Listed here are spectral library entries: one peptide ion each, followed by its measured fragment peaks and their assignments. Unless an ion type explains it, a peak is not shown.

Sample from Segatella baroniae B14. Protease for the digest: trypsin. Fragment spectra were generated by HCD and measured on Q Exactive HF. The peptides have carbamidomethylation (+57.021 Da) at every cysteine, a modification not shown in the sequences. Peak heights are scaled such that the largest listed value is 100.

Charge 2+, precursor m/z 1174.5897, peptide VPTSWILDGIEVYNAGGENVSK
1664.811 | 100% y16
1436.700 | 85% y14
1551.728 | 79% y15
1266.597 | 71% y12
1038.485 | 66% y10
690.343 | 52% y7
875.422 | 48% y9
684.373 | 44% b6
1777.907 | 41% y17
1137.553 | 40% y11
585.303 | 39% int PTSWI
571.288 | 37% b5
472.219 | 36% int PTSW
543.293 | 36% a5
761.378 | 34% y8
912.484 | 31% b8
656.377 | 26% a6
553.276 | 25% b5-H2O
698.390 | 23% int PTSWIL
447.256 | 21% y4
268.130 | 18% int PTS-H2O
385.207 | 17% b4
633.321 | 17% y6
1379.674 | 17% y13
1211.632 | 17% b11
367.197 | 17% b4-H2O
666.362 | 16% b6-H2O
797.460 | 16% b7
1534.703 | 14% y15-NH3
274.119 | 14% int SW
234.145 | 14% y2
969.506 | 13% b9
286.138 | 13% int PTS
1963.984 | 12% y18
1082.592 | 12% b10
1647.790 | 12% y16-NH3
197.128 | 10% b2
316.188 | 10% y3-NH3
298.177 | 10% b3
387.202 | 10% int SWI
858.392 | 10% y9-NH3
2152.073 | 9% y20
ID confidence: near certain, 99%